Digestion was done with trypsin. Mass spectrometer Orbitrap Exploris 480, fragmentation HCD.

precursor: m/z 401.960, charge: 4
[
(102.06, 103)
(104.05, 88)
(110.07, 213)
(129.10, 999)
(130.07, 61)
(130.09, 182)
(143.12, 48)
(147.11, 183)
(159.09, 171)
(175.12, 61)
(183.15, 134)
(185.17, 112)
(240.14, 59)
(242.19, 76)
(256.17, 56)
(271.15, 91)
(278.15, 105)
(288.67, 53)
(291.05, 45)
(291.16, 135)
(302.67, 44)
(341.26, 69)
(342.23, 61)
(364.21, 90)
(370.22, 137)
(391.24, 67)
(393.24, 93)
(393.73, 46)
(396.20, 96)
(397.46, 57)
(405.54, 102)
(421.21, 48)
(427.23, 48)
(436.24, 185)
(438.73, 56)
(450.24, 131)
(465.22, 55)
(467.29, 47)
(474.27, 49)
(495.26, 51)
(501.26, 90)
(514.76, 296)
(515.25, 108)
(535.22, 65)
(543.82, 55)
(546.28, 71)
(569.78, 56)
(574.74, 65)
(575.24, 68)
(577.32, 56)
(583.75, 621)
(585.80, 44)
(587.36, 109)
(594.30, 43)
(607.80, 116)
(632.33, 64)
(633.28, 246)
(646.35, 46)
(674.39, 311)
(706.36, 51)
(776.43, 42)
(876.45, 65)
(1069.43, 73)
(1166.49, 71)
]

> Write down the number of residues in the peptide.
It contains 13 residues.

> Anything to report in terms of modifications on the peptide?
The answer is no.

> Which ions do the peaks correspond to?
147.11 [y1 +K], 278.15 [y2 +M], 391.24 [y3 +L], 577.32 [y4 +W], 706.36 [y5 +E], 569.78 [y9++], 271.15 [b2 +RN], 370.22 [b3 +V], 302.67 [b5++ +PH], 450.24 [b8++ +TGH], 514.76 [b9++ +E], 607.80 [b10++ +W], 405.54 [b10+++], 129.10 [y1-H2O], 130.09 [y1-NH3], 342.23 [a3], 397.46 [parent-H2O++++], 102.06 [immonium E], 104.05 [immonium M], 110.07 [immonium H], 159.09 [immonium W]

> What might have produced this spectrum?
RNVPHTGHEWLMK
Estimated probability: 99%

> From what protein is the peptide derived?
sulfate adenylyltransferase (sat, A0A6N7IR22, Desulfofundulus thermobenzoicus), residues 195 to 207; it is shared, with other genes numbering 1.

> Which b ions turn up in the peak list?
b2, b3, b5, b8, b9 and b10.